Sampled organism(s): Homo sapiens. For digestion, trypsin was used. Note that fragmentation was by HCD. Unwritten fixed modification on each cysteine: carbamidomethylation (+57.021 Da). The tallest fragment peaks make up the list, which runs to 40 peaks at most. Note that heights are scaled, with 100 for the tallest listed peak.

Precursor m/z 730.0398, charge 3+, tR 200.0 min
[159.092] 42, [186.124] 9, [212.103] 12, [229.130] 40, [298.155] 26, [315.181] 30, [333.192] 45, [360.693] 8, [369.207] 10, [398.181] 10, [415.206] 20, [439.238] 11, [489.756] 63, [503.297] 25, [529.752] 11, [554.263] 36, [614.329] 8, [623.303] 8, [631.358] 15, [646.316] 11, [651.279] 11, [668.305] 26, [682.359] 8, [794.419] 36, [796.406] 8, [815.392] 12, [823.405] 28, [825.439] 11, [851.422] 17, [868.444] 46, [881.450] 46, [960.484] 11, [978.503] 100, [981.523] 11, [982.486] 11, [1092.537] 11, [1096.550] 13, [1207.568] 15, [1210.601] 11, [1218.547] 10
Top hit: [Carbamyl]-GKWKPPMIDNPSYQGIWK
Estimated probability: 99%
Alternative assignments: none found
Modified residues: carbamylation on the N-terminus
Precursor error: +1.8 ppm
Explained intensity: 86%
Bond coverage: 13 of 17
Protein match: Calnexin (CANX, P27824)
Protein's organism: Homo sapiens
Order not shown by the fragments: G1-K2, G15-I16, W17-K18
Fragment matches:
  159.092 W immonium
  212.103 b2-NH3
  229.130 b2
  315.181 y2-H2O
  333.192 y2
  360.693 b6-NH3++
  369.207 b6++
  398.181 b3-NH3
  415.206 b3
  439.238 internal PPMI
  489.756 y8++
  503.297 y4
  554.263 internal PPMID
  614.329 y5-NH3
  631.358 y5
  646.316 internal PSYQGI
  668.305 internal PPMIDN
  794.419 y6
  823.405 y14++
  851.422 b7-NH3
  868.444 b7
  881.450 y7
  960.484 y8-H2O
  978.503 y8
  981.523 b8
  1092.537 y9
  1096.550 b9
  1207.568 y10
  1210.601 b10